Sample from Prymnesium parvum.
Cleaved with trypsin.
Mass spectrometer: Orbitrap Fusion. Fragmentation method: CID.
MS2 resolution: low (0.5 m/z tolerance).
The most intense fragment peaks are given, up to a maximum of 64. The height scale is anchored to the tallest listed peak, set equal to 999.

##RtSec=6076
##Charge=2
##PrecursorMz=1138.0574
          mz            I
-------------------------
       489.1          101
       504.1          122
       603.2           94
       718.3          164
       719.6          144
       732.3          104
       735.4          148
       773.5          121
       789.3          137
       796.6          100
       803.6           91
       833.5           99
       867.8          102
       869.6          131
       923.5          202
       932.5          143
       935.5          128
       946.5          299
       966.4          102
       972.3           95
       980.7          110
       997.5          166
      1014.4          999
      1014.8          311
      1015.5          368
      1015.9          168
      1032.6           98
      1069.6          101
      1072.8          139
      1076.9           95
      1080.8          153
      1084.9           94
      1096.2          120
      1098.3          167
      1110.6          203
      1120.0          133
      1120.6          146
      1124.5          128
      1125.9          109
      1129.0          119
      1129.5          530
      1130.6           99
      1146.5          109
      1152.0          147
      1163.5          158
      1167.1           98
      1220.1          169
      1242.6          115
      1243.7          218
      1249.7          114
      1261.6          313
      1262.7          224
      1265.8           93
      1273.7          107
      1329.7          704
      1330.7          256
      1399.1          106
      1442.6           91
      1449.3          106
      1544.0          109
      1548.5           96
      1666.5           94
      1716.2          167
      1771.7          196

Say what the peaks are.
{"y5": 504.1, "y6": 603.2, "y7": 718.3, "y8": 789.3, "y10": 1014.4, "y11": 1129.5, "y12": 1242.6, "y13": 1329.7, "y14": 1442.6, "b4": 489.1, "b6": 732.3, "b7": 833.5, "b8": 946.5, "b10": 1146.5, "b11": 1261.6, "b16": 1771.7, "y10-NH3": 997.5, "precursor-H2O^2": 1129.0, "y11 M+1": 1130.6, "b11 M+1": 1262.7, "y13 M+1": 1330.7}

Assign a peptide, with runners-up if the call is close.
LFEVQDTISLDPQADVGASNR (0.99)

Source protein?
phenylalanine--tRNA ligase (AB1Y20_021798, A0AB34JN91), residues 484 to 504 (shared; other genes: 1).